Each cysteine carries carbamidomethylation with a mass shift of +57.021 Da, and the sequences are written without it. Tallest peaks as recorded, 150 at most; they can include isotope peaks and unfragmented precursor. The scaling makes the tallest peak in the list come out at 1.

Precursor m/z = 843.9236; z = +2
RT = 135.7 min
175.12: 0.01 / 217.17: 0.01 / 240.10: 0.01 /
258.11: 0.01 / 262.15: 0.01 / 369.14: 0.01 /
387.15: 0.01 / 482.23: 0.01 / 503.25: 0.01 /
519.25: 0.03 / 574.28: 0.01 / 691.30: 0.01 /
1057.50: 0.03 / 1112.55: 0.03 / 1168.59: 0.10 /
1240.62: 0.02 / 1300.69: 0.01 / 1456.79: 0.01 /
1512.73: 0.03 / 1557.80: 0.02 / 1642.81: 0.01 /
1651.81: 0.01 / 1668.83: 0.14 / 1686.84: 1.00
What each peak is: {"175.12": "y1", "240.10": "b2-H2O", "258.11": "b2", "369.14": "b3-H2O", "387.15": "b3", "482.23": "b4-H2O", "519.25": "y5", "691.30": "y7", "1057.50": "y10-NH3", "1168.59": "b10", "1300.69": "y12", "1512.73": "b14", "1557.80": "y14", "1686.84": "p"}
Top hit: EQELINLRGDGTGER
Est. probability: 90%
Elemental formula: C68H115N23O27 | Monoisotopic mass: 1685.8333 Da | Mass error: -0.4 ppm | Bonds covered: 6 of 14 | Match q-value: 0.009 | Measured neutral mass: 1685.833 Da | Stretches of unproven order: L4-R8, G9-D10, G11-E14

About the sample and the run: Organism of origin: Physcomitrium patens. Enzymatic digestion was performed using trypsin. Instrument used: LTQ Orbitrap Velos.